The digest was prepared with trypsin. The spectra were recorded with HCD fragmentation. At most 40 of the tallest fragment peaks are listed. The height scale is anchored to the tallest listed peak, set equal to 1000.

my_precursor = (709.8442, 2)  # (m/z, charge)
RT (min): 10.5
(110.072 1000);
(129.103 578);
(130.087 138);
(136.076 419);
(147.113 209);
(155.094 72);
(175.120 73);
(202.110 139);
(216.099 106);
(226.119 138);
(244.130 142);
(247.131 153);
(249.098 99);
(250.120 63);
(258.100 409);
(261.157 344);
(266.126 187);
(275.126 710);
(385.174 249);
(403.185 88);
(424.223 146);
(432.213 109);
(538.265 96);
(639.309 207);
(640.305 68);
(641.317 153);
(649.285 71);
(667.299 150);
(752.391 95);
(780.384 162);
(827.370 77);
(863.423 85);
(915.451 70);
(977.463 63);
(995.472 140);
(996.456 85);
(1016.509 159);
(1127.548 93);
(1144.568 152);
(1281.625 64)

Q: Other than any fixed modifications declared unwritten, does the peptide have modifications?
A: Negative.

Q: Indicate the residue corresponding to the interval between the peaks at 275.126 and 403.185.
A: gap=128.059; residue=glutamine (Q); residue mass=128.059

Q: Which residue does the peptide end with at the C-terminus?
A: Lysine [K].

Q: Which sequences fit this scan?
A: HHQTYITNYNK
Confidence: 99%

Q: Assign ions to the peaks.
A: 110.072 [H immonium], 129.103 [y1-H2O], 130.087 [y1-NH3], 136.076 [Y immonium], 147.113 [y1], 216.099 [internal-TN], 244.130 [y2-NH3], 247.131 [a2], 261.157 [y2], 266.126 [internal-HQ], 275.126 [b2], 385.174 [b3-H2O], 403.185 [b3], 424.223 [y3], 432.213 [b7-H2O^2], 538.265 [y4], 639.309 [y5], 641.317 [y10^2], 649.285 [b5-H2O], 667.299 [b5], 752.391 [y6], 780.384 [b6], 863.423 [b7-H2O], 915.451 [y7], 977.463 [b8-H2O], 995.472 [b8], 1016.509 [y8], 1127.548 [y9-NH3], 1144.568 [y9], 1281.625 [y10]

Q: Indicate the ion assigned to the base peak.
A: What appears at m/z 110.072 is H immonium, namely the immonium ion of histidine.

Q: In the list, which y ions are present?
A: y1, y2, y3, y4, y5, y6, y7, y8, y9 and y10.